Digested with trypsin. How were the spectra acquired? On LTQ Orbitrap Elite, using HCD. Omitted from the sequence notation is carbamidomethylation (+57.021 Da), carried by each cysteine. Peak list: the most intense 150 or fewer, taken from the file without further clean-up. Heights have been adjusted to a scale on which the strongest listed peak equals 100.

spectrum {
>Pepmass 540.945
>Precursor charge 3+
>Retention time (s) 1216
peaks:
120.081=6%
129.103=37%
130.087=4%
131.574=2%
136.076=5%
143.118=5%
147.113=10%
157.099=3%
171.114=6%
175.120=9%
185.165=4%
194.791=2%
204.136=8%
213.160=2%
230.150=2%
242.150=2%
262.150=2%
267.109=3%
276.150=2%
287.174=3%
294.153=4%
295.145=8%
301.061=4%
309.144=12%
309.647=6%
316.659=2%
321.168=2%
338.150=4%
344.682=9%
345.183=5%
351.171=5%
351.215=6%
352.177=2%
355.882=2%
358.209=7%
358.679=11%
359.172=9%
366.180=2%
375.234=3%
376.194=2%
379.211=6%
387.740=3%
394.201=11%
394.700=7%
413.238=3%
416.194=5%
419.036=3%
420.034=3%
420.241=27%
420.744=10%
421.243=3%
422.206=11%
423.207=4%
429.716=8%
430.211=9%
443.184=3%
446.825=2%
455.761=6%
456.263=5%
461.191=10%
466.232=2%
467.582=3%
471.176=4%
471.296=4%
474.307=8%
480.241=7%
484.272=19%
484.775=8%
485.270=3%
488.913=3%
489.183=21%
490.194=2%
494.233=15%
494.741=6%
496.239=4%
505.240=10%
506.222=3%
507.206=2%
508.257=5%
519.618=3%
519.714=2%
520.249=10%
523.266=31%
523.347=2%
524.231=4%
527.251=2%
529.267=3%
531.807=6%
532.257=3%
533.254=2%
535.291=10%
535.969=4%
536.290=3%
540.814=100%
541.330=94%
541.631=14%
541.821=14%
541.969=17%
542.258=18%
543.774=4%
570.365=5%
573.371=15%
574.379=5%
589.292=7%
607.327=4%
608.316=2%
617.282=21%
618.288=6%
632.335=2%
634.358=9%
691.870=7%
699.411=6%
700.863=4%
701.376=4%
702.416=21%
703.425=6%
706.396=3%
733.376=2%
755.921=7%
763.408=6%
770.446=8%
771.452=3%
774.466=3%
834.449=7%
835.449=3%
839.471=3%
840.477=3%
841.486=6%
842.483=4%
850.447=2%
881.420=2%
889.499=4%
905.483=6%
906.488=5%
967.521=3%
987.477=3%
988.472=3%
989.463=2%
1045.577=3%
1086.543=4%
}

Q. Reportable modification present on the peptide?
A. Yes, the peptide has oxidation on M15.

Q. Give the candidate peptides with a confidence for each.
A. GVHEGHVAAEVIAGM[Oxidation]K
Assignment confidence: high

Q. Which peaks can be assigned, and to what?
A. 147.113 y1 | 351.171 y3 | 422.206 y4 | 535.291 y5 | 634.358 y6 | 763.408 y7 | 834.449 y8 | 905.483 y9 | 488.913 y14+++ | 157.099 b2 | 294.153 b3 | 617.282 b6 | 309.144 b6++ | 358.679 b7++ | 394.201 b8++ | 429.716 b9++ | 987.477 b10 | 494.233 b10++ | 1086.543 b11 | 543.774 b11++ | 130.087 y1-NH3 | 230.150 y2-CH4SO | 287.174 y3-CH4SO | 358.209 y4-CH4SO | 471.296 y5-CH4SO | 570.365 y6-CH4SO | 699.411 y7-CH4SO | 770.446 y8-CH4SO | 841.486 y9-CH4SO | 276.150 b3-H2O | 129.103 a2 | 242.150 internal VAA | 366.180 internal VHE | 379.211 internal HVAA | 413.238 internal AEVI | 461.191 internal HEGH | 309.647 b6++ isotope | 352.177 y3 isotope | 394.700 b8++ isotope | 423.207 y4 isotope | 536.290 y5 isotope | 618.288 b6 isotope | 771.452 y8-CH4SO isotope | 835.449 y8 isotope | 842.483 y9-CH4SO isotope | 906.488 y9 isotope | 988.472 b10 isotope